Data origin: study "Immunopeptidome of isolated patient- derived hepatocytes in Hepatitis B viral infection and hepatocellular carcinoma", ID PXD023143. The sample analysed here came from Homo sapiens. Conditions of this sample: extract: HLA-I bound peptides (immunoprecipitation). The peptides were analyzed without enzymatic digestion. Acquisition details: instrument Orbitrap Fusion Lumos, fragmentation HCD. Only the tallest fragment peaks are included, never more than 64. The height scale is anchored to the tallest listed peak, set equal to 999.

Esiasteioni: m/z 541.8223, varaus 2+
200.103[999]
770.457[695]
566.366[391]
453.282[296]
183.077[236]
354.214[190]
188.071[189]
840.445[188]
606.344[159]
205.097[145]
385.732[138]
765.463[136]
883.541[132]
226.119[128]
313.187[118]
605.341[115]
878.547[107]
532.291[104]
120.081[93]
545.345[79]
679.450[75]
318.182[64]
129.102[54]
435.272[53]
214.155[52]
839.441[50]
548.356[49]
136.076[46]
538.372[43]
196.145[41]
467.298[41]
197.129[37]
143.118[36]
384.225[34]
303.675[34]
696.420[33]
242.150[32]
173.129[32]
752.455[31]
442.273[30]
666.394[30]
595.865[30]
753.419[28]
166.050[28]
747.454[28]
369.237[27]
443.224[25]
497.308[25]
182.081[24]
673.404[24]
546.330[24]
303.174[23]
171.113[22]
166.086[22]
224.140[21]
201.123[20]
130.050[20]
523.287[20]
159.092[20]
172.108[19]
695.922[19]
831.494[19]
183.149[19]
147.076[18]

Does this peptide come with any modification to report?
The answer is no.

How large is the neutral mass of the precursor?
1081.630 Da, which is the difference m/z − 1.00728 multiplied by 2.

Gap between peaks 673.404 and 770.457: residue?
A difference of 97.053 is observed; it matches proline (P), residue mass 97.053.

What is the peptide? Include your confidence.
AQIPQKVLW
Confidence: 99%

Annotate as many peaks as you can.
mz,ion
205.097,y_1
318.182,y_2
545.345,y_4
673.404,y_5
770.457,y_6
385.732,y_6^2
883.541,y_7
442.273,y_7^2
200.103,b_2
313.187,b_3
666.394,b_6
765.463,b_7
878.547,b_8
183.077,b_2-17
747.454,b_7-18
172.108,a_2
214.155,QI-28 internal
226.119,PQ internal
242.150,QI internal
354.214,PQK internal
453.282,PQKV internal
467.298,IPQK internal
566.366,PQKVL internal
159.092,imm. W

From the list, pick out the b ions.
b2, b3, b6, b7 and b8.

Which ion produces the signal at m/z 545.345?
mz=545.345; ion=y_4; description=the last 4 residues (KVLW), charge 1+

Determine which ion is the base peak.
The annotation at m/z 200.103 is b_2, which stands for the first 2 residues (AQ), charge 1+.